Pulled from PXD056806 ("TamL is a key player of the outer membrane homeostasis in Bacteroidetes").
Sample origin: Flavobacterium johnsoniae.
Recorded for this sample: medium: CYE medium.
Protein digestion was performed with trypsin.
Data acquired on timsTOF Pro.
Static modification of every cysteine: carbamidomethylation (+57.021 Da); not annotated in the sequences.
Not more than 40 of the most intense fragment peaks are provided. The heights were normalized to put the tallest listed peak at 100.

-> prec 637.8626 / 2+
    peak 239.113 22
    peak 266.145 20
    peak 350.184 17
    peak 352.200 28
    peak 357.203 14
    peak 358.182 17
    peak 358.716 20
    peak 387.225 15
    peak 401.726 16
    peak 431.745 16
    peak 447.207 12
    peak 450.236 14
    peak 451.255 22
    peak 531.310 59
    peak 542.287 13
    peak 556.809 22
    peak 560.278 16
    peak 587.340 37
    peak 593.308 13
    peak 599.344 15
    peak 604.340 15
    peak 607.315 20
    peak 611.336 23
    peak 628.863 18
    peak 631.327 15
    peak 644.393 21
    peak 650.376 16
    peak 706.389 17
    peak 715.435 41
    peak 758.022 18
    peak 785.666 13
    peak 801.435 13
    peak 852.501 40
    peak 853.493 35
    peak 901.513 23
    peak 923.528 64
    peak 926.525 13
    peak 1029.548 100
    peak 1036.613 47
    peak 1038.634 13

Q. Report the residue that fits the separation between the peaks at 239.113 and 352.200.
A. With a residue mass of 113.084, leucine or isoleucine (L/I) matches the gap of 113.087.

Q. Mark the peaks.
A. b2 239.113 | b3 352.200 | y5 531.310 | b5-H2O 542.287 | y11²⁺ 587.340 | precursor-H2O²⁺ 628.863 | b6 631.327 | y6 644.393 | y7 715.435 | b8 801.435 | y8 852.501 | y9 923.528 | b10 1029.548 | y10 1036.613

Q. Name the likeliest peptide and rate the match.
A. THLAHAIGVEVK [99%]

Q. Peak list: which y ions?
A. y5, y6, y7, y8, y9, y10 and y11.

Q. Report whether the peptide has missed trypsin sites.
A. Count: 0.